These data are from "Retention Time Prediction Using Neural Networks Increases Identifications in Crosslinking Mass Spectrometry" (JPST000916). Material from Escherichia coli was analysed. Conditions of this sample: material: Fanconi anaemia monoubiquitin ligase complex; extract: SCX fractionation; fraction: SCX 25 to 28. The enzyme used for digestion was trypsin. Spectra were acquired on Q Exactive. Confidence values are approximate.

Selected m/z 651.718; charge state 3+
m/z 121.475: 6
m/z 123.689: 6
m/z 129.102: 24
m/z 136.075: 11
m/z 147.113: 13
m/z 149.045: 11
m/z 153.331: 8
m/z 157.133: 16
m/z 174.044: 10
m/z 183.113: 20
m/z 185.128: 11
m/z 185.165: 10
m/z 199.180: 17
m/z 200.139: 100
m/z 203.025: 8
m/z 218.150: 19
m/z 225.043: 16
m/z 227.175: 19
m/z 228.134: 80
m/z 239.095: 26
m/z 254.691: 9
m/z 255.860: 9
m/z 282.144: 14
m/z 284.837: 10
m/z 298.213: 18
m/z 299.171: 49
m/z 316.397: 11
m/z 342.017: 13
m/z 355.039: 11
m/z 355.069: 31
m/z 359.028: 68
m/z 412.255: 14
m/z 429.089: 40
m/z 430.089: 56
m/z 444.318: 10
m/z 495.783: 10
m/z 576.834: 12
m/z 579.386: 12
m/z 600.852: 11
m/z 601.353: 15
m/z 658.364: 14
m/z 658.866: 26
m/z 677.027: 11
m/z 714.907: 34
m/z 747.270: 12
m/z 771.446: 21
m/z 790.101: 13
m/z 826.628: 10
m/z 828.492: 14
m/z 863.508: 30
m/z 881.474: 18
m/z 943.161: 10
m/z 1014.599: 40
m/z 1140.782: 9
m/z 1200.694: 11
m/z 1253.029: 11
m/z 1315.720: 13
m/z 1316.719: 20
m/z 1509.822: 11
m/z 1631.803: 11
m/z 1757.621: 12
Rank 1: NLALLLDSVANDKAALIAK, probability 0.99
Modifications: none; Calculated monoisotopic mass: 1952.1306 Da; Explained intensity: 52%; Backbone bonds with an ion: 10 of 18; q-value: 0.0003; Source protein: Cytosol non-specific dipeptidase (pepD, P15288); Position in protein: 297-315; Precursor neutral mass: 1952.132 Da
Peaks accounted for: 147.113 = y(1) | 218.150 = y(2) | 444.318 = y(4) | 1014.599 = y(10) | 1200.694 = y(12) | 600.852 = y(12)²⁺ | 1315.720 = y(13) | 658.364 = y(13)²⁺ | 714.907 = y(14)²⁺ | 771.446 = y(15)²⁺ | 863.508 = y(17)²⁺ | 228.134 = b(2) | 299.171 = b(3) | 412.255 = b(4) | 1509.822 = b(15) | 129.102 = y(1)-H2O | 282.144 = b(3)-NH3 | 200.139 = a(2) | 157.133 = int(LA-CO) | 185.128 = int(LA) | 199.180 = int(LL-CO) | 227.175 = int(LL) | 298.213 = int(LAL) | 601.353 = y(12)²⁺ 13C | 1316.719 = y(13) 13C